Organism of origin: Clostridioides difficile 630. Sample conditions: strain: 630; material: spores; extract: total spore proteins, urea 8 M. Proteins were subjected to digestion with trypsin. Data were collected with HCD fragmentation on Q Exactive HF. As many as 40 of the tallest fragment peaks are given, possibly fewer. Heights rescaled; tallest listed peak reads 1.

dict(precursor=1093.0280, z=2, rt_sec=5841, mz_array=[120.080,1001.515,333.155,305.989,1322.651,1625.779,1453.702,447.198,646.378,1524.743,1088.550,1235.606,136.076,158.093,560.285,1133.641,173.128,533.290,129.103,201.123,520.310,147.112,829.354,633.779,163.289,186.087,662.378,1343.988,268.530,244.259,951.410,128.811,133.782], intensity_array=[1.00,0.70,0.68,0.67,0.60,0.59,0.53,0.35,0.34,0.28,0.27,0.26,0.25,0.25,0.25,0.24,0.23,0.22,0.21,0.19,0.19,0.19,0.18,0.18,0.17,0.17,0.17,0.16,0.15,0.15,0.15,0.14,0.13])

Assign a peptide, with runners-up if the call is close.
1. NAFNITAMSFSPEEIADSIK: 0.99

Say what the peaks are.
{"y1": 147.112, "y5": 533.290, "y6": 646.378, "y9": 1001.515, "y10": 1088.550, "y11": 1235.606, "y12": 1322.651, "y13": 1453.702, "y14": 1524.743, "y15": 1625.779, "b2": 186.087, "b3": 333.155, "b4": 447.198, "b5": 560.285, "y1-H2O": 129.103, "a2": 158.093, "int. SI-CO": 173.128, "int. SI": 201.123, "immonium F": 120.080}

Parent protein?
L-threonine 3-dehydrogenase (CD630_17920, Q187A2), residues 237 to 256.